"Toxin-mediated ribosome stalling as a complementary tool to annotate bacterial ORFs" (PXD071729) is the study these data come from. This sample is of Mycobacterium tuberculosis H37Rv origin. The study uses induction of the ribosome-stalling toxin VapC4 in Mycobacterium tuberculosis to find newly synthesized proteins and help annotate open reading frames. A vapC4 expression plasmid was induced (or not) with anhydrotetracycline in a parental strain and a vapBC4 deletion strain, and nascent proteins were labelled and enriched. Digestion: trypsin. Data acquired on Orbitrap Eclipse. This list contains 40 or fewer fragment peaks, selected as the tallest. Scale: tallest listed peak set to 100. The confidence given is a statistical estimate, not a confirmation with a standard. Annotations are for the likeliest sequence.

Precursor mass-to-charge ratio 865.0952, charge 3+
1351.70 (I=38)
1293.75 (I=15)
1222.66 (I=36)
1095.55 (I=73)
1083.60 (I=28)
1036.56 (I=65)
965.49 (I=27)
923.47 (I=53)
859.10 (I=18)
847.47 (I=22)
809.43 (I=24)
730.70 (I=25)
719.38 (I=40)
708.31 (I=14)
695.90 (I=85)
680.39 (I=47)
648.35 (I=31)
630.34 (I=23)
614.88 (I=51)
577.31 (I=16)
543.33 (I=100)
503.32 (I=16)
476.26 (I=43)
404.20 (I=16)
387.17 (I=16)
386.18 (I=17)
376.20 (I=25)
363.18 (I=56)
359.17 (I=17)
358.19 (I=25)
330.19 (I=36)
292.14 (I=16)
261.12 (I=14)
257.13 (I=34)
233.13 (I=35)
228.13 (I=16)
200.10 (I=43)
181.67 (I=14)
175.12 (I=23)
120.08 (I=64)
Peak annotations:
175.12	y1 +R
543.33	y5
680.39	y6 +H
809.43	y7 +E
923.47	y8 +N
1036.56	y9 +L
1222.66	y11 +SV
1351.70	y12 +E
965.49	y17^2+
1095.55	y19^2+ +PY
200.10	b2 +QA
257.13	b3 +G
404.20	b4 +F
386.18	b4-18
387.17	b4-17
376.20	a4
859.10	prec-18^3+
228.13	int. LN
233.13	int. PY-28
261.12	int. PY
120.08	imm. F
Potential peptides: {"QAGFPYSQSYIESVLNEHPATVR": 0.99}
Mass error: +1.1 ppm